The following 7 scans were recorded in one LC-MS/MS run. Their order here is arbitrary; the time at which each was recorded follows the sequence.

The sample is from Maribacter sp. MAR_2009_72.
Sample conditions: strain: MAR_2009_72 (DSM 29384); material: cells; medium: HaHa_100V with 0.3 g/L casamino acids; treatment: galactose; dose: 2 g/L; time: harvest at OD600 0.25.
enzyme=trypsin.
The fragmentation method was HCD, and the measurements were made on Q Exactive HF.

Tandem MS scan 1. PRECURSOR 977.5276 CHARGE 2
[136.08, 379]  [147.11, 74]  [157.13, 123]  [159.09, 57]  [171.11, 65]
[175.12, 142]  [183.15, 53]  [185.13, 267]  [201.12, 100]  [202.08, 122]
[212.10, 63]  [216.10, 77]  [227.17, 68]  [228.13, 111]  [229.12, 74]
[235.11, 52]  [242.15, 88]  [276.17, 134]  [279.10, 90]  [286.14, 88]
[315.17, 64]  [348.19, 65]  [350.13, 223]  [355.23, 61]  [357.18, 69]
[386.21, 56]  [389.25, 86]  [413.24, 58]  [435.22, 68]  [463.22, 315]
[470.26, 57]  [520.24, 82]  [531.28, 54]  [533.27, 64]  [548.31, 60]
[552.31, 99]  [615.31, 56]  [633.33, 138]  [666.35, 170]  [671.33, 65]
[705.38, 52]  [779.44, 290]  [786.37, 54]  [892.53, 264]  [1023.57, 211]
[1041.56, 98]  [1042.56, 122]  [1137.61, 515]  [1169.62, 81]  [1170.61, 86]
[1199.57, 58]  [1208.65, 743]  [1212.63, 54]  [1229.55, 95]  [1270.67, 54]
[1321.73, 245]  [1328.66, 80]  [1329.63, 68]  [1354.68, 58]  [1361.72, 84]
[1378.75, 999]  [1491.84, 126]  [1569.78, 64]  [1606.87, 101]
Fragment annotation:
136.08: Y immonium
157.13: a_2
171.11: int. IG
175.12: y_1
185.13: b_2
201.12: int. DI-CO
227.17: int. IL
228.13: int. LN
229.12: int. DI
235.11: int. AY
242.15: int. GLA
276.17: y_2
279.10: int. YD
286.14: int. DIG
348.19: b_3
350.13: int. AYD
355.23: int. IGLA
389.25: y_3
435.22: a_4
463.22: b_4
552.31: y_4
615.31: b_6-H2O
633.33: b_6
666.35: y_5
779.44: y_6
892.53: y_7
1023.57: y_8
1137.61: y_9
1208.65: y_10
1321.73: y_11
1361.72: y_12-NH3
1378.75: y_12
1491.84: y_13
1606.87: y_14
Candidate: IAYDIGLANMILNYITR
ID confidence: 99%
tR = 83.1 min

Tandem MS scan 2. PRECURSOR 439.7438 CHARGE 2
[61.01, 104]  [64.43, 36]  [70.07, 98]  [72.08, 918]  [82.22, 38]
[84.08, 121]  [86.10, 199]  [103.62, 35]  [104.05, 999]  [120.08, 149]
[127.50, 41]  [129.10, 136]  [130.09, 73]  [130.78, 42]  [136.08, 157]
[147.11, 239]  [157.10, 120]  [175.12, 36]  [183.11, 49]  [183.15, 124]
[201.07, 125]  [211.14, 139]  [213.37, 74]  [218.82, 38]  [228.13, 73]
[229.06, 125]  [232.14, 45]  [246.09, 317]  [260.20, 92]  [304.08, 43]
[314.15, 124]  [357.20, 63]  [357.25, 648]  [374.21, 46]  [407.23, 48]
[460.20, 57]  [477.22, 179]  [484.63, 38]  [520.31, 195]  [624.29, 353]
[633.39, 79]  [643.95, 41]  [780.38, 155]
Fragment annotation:
70.07: P immonium
84.08: K-NH3 immonium
86.10: L/I immonium
104.05: M immonium
129.10: y_1-H2O
130.09: y_1-NH3
136.08: Y immonium
147.11: y_1
183.15: int. PL-CO
211.14: int. PL
228.13: int. NI
229.06: b_2-NH3
246.09: b_2
260.20: y_2
357.25: y_3
374.21: int. IYP
520.31: y_4
633.39: y_5
Candidate: MNIYPLK
ID confidence: 99%
tR = 42.0 min

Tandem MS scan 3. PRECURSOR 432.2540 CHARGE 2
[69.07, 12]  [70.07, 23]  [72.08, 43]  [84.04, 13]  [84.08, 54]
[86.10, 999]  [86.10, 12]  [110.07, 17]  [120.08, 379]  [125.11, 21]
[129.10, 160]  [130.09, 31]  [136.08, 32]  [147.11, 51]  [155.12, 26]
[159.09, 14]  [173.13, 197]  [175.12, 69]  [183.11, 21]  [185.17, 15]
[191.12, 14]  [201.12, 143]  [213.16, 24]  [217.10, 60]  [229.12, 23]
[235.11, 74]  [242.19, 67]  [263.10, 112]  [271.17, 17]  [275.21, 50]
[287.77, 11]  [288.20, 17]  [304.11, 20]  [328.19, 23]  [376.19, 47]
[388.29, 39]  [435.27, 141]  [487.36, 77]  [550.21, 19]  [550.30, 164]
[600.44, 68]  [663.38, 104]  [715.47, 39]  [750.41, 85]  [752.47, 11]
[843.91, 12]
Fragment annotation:
86.10: L/I immonium
120.08: F immonium
173.13: a_2
175.12: y_1
183.11: b_2-H2O
201.12: b_2
229.12: int. ID
235.11: int. DF-CO
263.10: int. DF
271.17: y_2-NH3
288.20: y_2
376.19: int. IDF
435.27: y_3
550.30: y_4
663.38: y_5
750.41: y_6
Candidate: LSIDFIR
ID confidence: 99%
tR = 56.3 min

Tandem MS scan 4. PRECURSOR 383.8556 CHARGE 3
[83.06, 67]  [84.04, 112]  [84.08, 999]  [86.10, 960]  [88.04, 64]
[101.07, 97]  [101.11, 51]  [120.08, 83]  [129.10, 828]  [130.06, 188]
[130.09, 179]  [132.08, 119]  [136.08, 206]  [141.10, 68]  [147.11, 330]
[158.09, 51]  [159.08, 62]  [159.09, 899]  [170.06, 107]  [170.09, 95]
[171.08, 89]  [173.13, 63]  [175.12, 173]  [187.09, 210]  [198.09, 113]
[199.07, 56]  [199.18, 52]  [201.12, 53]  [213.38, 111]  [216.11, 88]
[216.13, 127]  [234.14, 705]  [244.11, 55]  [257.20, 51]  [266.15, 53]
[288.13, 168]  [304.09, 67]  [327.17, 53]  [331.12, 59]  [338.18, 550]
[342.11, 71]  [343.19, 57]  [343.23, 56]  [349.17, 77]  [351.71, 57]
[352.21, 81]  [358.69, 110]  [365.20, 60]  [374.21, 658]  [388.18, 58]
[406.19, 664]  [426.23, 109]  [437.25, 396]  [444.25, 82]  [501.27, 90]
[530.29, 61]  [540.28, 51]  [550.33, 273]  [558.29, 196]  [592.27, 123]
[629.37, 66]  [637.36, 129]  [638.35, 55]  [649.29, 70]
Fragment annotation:
84.08: K-NH3 immonium
88.04: D immonium
101.11: a_1
129.10: y_1-H2O
130.09: y_1-NH3
147.11: y_1
159.09: W immonium
216.13: y_2-H2O
234.14: y_2
288.13: y_5-NH3++
331.12: int. DTGG
343.19: b_3
349.17: y_3
388.18: y_4-H2O
406.19: y_4
426.23: b_4-H2O
444.25: b_4
501.27: b_5
530.29: a_6
540.28: b_6-H2O
558.29: b_6
592.27: y_5
649.29: y_6
Candidate: KVDTGGWGDSK
ID confidence: 99%
tR = 22.8 min

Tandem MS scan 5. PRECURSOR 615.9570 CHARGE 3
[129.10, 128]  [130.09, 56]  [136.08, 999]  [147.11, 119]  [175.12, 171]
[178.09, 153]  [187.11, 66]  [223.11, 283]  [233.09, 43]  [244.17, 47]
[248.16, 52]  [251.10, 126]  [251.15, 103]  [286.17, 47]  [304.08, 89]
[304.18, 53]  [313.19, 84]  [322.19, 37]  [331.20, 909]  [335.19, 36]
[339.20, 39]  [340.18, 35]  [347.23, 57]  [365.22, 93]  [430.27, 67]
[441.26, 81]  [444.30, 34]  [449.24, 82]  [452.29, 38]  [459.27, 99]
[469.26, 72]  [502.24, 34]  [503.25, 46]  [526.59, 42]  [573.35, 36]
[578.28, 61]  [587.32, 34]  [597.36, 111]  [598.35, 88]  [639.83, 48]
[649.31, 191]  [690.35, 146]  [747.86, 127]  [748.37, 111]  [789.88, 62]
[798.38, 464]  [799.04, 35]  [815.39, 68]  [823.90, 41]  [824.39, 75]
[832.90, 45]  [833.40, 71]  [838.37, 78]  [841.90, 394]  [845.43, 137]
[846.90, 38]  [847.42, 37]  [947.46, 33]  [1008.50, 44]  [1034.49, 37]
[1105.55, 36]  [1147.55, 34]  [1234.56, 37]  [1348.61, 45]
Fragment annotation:
129.10: y_1-H2O
130.09: y_1-NH3
136.08: Y immonium
147.11: y_1
223.11: a_2
233.09: b_2-H2O
248.16: y_2
251.10: b_2
335.19: y_3
449.24: y_4
578.28: y_5
639.83: y_11++
649.31: y_6
690.35: y_12++
747.86: y_13++
789.88: y_14-NH3++
798.38: y_14++
832.90: y_15-H2O++
833.40: y_15-NH3++
838.37: b_7
841.90: y_15++
845.43: y_8
1008.50: y_9
Candidate: YSTDTNRYPVAENSTK
ID confidence: 99%
tR = 25.3 min

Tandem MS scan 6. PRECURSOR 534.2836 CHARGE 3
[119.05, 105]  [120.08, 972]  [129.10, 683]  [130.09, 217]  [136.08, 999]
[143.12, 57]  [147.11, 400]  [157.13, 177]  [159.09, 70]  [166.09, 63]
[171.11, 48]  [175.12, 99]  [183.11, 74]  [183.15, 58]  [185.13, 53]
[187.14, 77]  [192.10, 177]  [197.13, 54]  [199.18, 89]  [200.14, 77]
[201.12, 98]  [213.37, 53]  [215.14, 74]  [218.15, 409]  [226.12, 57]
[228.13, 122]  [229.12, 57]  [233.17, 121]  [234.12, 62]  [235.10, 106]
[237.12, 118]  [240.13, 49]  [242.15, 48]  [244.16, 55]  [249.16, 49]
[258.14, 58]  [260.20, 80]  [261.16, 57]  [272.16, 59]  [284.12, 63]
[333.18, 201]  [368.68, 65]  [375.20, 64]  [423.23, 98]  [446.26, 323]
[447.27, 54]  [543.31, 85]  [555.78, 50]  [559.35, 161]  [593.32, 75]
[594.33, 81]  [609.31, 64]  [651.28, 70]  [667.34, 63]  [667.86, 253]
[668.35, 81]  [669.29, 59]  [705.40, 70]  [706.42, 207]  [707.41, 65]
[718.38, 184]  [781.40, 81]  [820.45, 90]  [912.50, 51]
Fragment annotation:
120.08: F immonium
129.10: y_1-H2O
130.09: y_1-NH3
136.08: Y immonium
147.11: y_1
200.14: y_2-H2O
201.12: y_2-NH3
218.15: y_2
228.13: int. NL
229.12: int. ID
233.17: int. FL-CO
261.16: int. FL
333.18: y_3
375.20: int. FNL
446.26: y_4
559.35: y_5
651.28: b_5-NH3
706.42: y_6
781.40: b_6
820.45: y_7
Candidate: YKDFNLNFLIDAK
ID confidence: 99%
tR = 66.2 min

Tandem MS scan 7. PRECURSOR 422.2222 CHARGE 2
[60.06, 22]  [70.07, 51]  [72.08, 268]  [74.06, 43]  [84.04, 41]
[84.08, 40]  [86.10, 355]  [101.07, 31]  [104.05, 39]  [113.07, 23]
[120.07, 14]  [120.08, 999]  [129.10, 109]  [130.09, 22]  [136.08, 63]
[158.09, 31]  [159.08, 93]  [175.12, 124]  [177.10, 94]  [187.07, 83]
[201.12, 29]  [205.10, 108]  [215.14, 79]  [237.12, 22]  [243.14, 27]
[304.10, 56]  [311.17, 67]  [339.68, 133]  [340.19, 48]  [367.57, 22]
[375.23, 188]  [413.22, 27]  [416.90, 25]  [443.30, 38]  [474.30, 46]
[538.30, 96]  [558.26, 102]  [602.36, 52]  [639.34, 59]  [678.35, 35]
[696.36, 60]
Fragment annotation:
72.08: V immonium
74.06: T immonium
120.08: F immonium
136.08: Y immonium
158.09: y_1-NH3
159.08: int. GT
175.12: y_1
177.10: a_2
201.12: int. TV
205.10: b_2
311.17: y_5-H2O++
339.68: y_6-H2O++
375.23: y_3
413.22: precursor-H2O++
538.30: y_4
639.34: y_5
678.35: y_6-H2O
696.36: y_6
Candidate: FGTYTVR
ID confidence: 99%
tR = 28.6 min